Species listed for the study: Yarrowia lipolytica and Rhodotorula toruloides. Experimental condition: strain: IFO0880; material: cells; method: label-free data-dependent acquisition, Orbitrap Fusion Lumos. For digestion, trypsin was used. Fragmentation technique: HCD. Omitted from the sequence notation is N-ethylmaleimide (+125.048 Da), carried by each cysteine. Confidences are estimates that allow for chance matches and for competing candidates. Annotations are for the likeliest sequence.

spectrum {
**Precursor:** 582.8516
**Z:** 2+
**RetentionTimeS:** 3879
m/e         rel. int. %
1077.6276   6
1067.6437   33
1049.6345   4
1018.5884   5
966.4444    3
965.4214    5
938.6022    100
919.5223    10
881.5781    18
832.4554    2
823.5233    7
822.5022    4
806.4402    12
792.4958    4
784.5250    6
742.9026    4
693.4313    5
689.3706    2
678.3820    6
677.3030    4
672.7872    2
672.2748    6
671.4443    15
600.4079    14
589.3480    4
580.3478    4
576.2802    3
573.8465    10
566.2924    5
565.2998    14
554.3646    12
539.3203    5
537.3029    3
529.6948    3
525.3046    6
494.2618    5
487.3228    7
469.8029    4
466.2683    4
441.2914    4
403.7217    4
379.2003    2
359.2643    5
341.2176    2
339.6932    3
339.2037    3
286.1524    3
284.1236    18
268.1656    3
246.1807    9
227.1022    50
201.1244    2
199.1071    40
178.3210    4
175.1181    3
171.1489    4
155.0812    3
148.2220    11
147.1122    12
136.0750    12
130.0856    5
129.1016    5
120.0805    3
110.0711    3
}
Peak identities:
y9 938.6022
b2 227.1022
a2 199.1071
y10 1067.6437
y8 881.5781
b3 284.1236
y6 671.4443
y5 600.4079
b6 565.2998
y1 147.1122
b8 806.4402
b9 919.5223
prec-H2O++ 573.8465
y2 246.1807
y4 487.3228
b7 678.3820
y7 784.5250
y3 359.2643
y1-H2O 129.1016
b10 1018.5884
y1-NH3 130.0856
b5 494.2618
y9++ 469.8029
y8++ 441.2914
a5 466.2683
y10-H2O 1049.6345
internal GPL 268.1656
a6 537.3029
internal GP 155.0812
internal GPLA 339.2037
internal QIV 341.2176
Best hit: PEGPLAIQIVK
Certainty: almost certain, 99%
Competing matches: -
Mods: none | Precursor error: -2.4 ppm | Intensity explained: 74% | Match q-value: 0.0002 | Precursor neutral mass: 1163.689 Da